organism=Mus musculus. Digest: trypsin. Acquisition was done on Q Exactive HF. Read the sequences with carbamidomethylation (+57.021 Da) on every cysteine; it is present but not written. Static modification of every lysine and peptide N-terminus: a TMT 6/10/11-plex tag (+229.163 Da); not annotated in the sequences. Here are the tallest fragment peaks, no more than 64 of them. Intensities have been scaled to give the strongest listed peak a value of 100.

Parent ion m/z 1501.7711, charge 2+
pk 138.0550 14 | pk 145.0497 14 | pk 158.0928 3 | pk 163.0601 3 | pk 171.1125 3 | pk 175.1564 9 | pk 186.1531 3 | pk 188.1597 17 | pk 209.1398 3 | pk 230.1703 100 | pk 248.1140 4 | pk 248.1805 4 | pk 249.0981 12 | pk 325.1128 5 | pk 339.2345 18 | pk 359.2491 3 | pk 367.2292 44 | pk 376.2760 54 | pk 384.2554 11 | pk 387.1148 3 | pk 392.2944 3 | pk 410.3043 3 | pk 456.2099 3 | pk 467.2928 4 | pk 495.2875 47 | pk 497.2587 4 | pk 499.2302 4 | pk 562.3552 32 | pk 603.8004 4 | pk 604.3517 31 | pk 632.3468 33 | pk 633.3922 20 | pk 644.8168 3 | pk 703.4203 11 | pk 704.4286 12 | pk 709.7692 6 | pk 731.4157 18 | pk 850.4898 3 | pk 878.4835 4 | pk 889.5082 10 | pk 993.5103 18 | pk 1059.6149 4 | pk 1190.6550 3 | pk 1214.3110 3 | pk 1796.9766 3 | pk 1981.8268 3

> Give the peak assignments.
y1+ = 376.2760, y2+ = 562.3552, y3+ = 633.3922, y4+ = 704.4286, y6+ = 889.5082, y8+ = 1059.6149, y9+ = 1190.6550, b1+ = 367.2292, b2+ = 495.2875, b3+ = 632.3468, b4+ = 731.4157, b5+ = 878.4835, b6+ = 993.5103, y1-NH3+ = 359.2491, a1+ = 339.2345, a2+ = 467.2928, a3+ = 604.3517, a4+ = 703.4203, a5+ = 850.4898, internal GL = 171.1125, internal HVFD = 499.2302, whole tag = 230.1703

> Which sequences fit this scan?
HQHVFDETTLNNFMGLGQAAWK, probability 0.99

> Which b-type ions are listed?
b1, b2, b3, b4, b5 and b6.

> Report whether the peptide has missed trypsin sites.
None.